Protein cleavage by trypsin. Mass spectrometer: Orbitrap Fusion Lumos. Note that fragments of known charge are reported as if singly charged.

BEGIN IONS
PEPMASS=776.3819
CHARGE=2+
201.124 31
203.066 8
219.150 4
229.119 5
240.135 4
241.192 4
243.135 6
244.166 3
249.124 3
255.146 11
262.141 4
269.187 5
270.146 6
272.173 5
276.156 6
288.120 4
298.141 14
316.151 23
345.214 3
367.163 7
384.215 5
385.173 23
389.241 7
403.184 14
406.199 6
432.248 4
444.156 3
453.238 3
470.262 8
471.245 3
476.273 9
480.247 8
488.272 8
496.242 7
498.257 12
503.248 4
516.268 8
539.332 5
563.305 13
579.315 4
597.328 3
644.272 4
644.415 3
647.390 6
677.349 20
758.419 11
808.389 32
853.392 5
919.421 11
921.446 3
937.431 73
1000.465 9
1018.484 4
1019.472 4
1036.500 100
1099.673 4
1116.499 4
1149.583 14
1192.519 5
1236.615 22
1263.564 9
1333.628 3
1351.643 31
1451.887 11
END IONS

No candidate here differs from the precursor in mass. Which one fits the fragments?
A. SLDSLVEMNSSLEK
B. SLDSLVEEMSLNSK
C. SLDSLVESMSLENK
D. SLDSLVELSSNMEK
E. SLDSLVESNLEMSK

A (SLDSLVEMNSSLEK). Tally of matched b and y ions: 15 for A, 10 for B, 10 for C, 11 for D and 10 for E.

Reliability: 0.99
Matched peaks: 1036.500 y9 | 937.431 y8 | 808.389 y7 | 201.124 b2 | 1351.643 y12 | 385.173 b4-H2O | 316.151 b3 | 1236.615 y11 | 677.349 y6 | 1149.583 y10 | 403.184 b4 | 298.141 b3-H2O | 563.305 y5 | 498.257 b5-H2O | 919.421 y8-H2O | 476.273 y4 | 488.272 a5 | 516.268 b5 | 203.066 internal DS | 389.241 y3 | 243.135 internal LE | 276.156 y2 | 229.119 internal LD | 1018.484 y9-H2O | 1019.472 y9-NH3 | 1333.628 y12-H2O | 597.328 b6-H2O